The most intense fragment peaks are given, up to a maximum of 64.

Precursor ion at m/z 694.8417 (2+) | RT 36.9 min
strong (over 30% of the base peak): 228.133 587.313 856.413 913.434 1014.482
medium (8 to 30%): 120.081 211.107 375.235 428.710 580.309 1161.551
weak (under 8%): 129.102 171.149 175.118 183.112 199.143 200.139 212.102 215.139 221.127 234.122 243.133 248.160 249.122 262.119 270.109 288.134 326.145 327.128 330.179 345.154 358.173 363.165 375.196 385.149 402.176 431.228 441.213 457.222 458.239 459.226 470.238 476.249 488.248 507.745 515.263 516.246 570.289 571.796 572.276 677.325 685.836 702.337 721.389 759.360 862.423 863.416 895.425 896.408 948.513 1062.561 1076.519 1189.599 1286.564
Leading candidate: LNFTGPGDPDSIR
Reliability: confident
Not ruled out: none close
Explained intensity: 82%; Order taken from the database: L1-N2, P9-D10, S11-I12
Fragment annotation: 175.118 y1 | 375.235 y3 | 587.313 y5 | 702.337 y6 | 759.360 y7 | 856.413 y8 | 428.710 y8^2 | 913.434 y9 | 457.222 y9^2 | 1014.482 y10 | 507.745 y10^2 | 1161.551 y11 | 228.133 b2 | 476.249 b4 | 570.289 y5-NH3 | 895.425 y9-H2O | 896.408 y9-NH3 | 572.276 y11-H2O^2 | 211.107 b2-NH3 | 358.173 b3-NH3 | 458.239 b4-H2O | 459.226 b4-NH3 | 515.263 b5-H2O | 516.246 b5-NH3 | 200.139 a2 | 685.836 prec-H2O^2 | 212.102 GPG internal | 221.127 FT-CO internal | 234.122 NF-CO internal | 249.122 FT internal | 262.119 NF internal | 270.109 PGD internal | 327.128 GPGD internal | 345.154 NFT-H2O internal | 363.165 NFT internal | 120.081 Imm-F

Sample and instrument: Experimental condition: run type: standard. Fragmentation technique: HCD. No biological sample was used; the peptides were synthesised.